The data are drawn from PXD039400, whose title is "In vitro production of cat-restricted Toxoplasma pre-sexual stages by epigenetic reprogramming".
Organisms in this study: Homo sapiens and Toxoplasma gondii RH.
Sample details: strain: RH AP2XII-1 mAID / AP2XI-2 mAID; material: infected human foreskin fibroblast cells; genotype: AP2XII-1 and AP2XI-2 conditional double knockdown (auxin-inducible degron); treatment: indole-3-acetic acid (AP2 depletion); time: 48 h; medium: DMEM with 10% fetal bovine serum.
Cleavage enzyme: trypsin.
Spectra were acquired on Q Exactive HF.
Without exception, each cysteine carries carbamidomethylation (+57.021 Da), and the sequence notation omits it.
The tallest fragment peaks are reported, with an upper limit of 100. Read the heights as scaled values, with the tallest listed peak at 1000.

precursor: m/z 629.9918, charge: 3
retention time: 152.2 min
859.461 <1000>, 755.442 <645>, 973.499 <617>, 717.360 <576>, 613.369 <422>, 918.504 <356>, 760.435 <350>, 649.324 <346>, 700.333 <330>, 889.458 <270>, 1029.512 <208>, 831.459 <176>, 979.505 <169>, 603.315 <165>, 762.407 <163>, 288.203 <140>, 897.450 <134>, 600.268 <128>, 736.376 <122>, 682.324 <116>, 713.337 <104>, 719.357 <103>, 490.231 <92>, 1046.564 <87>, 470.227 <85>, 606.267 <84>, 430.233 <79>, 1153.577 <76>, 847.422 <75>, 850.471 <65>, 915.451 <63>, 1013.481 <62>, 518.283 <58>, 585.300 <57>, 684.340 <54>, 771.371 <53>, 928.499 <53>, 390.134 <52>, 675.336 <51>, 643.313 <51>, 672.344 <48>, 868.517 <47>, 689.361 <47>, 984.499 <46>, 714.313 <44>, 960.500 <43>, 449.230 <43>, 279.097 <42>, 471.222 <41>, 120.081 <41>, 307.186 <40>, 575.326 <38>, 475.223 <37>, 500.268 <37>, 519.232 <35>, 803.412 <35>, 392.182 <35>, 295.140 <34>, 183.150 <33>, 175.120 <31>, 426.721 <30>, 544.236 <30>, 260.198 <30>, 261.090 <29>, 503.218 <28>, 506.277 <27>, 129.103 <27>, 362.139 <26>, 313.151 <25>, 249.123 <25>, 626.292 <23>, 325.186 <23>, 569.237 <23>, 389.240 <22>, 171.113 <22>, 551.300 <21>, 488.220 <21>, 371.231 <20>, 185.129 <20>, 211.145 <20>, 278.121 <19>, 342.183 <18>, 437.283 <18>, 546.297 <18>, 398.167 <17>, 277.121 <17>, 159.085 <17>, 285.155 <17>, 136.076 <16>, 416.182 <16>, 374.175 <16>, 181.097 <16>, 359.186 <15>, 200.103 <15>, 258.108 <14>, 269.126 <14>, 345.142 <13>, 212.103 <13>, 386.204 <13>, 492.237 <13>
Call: KTMEINPTNPIMEELK, probability 99%
PTMs: none
Elemental formula: C81H138N20O27S2
Share of listed intensity explained: 50%
Bonds covered: 11 of 15
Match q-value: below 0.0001
Source protein: Heat shock protein 90 (BN1205_082150, A0A0F7V6Y1)
Protein positions: 609-624
Order not shown by the fragments: K1-M3, P7-T8, L15-K16
Fragment assignments: {"y1-18": 129.103, "b3(2+)": 181.097, "int PI-28": 183.150, "int PI": 211.145, "int NP": 212.103, "y2": 260.198, "int ME": 261.090, "int NPT-18": 295.140, "int NPT": 313.151, "int INP": 325.186, "int PIM": 342.183, "b6(2+)": 359.186, "int TME": 362.139, "y3-18": 371.231, "int MEI": 374.175, "y3": 389.240, "int MEE": 390.134, "y7(2+)": 430.233, "b8-18(2+)": 449.230, "int TMEI": 475.223, "int MEIN": 488.220, "b4": 490.231, "y4-18": 500.268, "int IMEE": 503.218, "y4": 518.283, "a5": 575.326, "b5-18": 585.300, "int PIMEE": 600.268, "b5": 603.315, "y5": 649.324, "a6": 689.361, "b6-17": 700.333, "b6": 717.360, "y6": 762.407, "y7": 859.461, "b8-18": 897.450, "b8": 915.451, "y8": 973.499, "b9": 1029.512, "y10-18": 1153.577}